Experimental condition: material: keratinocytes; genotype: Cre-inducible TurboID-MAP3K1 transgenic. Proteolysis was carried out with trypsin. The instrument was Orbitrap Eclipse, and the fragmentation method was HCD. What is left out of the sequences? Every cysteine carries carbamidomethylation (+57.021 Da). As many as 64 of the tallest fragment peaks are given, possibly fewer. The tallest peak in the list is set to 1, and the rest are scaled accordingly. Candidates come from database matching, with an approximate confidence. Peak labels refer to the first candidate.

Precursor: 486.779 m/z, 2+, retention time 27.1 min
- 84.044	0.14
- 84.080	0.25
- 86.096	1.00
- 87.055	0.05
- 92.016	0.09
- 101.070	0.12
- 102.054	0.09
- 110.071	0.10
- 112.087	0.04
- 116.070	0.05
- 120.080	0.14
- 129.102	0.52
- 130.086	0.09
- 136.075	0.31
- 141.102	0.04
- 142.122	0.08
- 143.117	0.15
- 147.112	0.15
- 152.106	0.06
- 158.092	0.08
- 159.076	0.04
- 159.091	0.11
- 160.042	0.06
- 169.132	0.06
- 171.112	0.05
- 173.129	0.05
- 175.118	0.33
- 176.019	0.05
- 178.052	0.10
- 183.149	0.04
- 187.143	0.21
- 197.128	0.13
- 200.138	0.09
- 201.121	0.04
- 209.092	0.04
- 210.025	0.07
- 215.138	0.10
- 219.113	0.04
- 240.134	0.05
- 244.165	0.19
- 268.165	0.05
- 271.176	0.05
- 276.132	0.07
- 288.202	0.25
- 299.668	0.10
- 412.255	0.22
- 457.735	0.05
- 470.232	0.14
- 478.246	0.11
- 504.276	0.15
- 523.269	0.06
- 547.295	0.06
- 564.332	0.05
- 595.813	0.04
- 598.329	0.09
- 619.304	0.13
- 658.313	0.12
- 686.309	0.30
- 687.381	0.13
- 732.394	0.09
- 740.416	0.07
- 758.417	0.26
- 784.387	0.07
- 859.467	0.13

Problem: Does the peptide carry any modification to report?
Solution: Nope.

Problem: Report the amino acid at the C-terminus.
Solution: Lysine (K).

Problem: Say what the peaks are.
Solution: 84.044 -> immonium Q-NH3 | 84.080 -> immonium K-NH3 | 86.096 -> immonium L/I | 101.070 -> immonium Q | 120.080 -> immonium F | 129.102 -> y1-H2O | 130.086 -> y1-NH3 | 147.112 -> y1 | 187.143 -> a2 | 197.128 -> b2-H2O | 215.138 -> b2 | 244.165 -> y2 | 268.165 -> b3-H2O | 412.255 -> y4 | 687.381 -> y6 | 758.417 -> y7 | 859.467 -> y8

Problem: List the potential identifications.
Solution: LTAFQPAPK
Match confidence: 99%

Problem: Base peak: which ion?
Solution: m/z 86.096 is assigned as immonium L/I, that is, the immonium ion of leucine or isoleucine.

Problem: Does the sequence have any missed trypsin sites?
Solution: There are none.